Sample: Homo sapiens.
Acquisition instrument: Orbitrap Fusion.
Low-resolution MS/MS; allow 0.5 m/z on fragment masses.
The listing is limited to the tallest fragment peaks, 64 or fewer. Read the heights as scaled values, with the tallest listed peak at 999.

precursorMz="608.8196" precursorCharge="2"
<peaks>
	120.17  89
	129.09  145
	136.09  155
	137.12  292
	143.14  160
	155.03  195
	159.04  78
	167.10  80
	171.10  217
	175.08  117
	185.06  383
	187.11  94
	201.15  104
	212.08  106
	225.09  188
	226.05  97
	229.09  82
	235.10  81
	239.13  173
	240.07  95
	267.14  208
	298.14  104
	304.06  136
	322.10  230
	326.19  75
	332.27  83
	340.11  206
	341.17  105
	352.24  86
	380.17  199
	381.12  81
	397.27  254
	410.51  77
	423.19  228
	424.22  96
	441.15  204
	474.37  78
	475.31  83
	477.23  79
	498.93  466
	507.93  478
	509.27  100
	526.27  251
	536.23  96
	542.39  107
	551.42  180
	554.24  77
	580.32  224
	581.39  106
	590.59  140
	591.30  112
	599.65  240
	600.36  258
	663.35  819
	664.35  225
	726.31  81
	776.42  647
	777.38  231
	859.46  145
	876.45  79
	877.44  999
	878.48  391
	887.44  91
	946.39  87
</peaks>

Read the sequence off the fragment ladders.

With a charge of 2+, the precursor at m/z 608.8196 amounts to 1215.625 Da as a neutral molecule.

The y-ion series, read from the C-terminus, with a start of 19.018 (water plus a proton):
y(n) 185.06: +166.04 = an unread stretch
y(n) 298.14: +113.08 = L/I
y(n) 397.27: +99.13 = V
y(n) 526.27: +129.00 = E
y(n) 663.35: +137.08 = H
y(n) 776.42: +113.07 = L/I
y(n) 877.44: +101.02 = T
From the end of the y ladder to the whole peptide (MH+): 339.19 = an unread stretch

b ions read from the N-terminal end; the starting point is a proton (1.007):
b(n) 340.11: +339.10 = an unread stretch
b(n) 441.15: +101.04 = T
b(n) 554.24: +113.09 = L/I

Combined: [339.10 Da]TLHEVL[166.04 Da]. These steps give only the mass of each gap. Leu and Ile weigh the same, so both are written L.

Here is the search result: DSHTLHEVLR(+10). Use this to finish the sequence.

339.10: DSH, 339.118 by calculation
166.04: R(+10), 166.109 by calculation
Whole peptide: calculated 1215.624 Da, measured 1215.625.

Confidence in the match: 99%
Peak identities:
167.10: y1-H2O
175.08: a2
185.06: y1
298.14: y2
322.10: b3-H2O
332.27: y5++
340.11: b3
397.27: y3
410.51: b7++
423.19: b4-H2O
441.15: b4
498.93: y8-H2O++
507.93: y8++
509.27: y4-NH3
526.27: y4
536.23: b5-H2O
551.42: y9++
554.24: b5
599.65: p-H2O++
663.35: y5
664.35: y5 13C
776.42: y6
777.38: y6 13C
859.46: y7-H2O
877.44: y7
878.48: y7 13C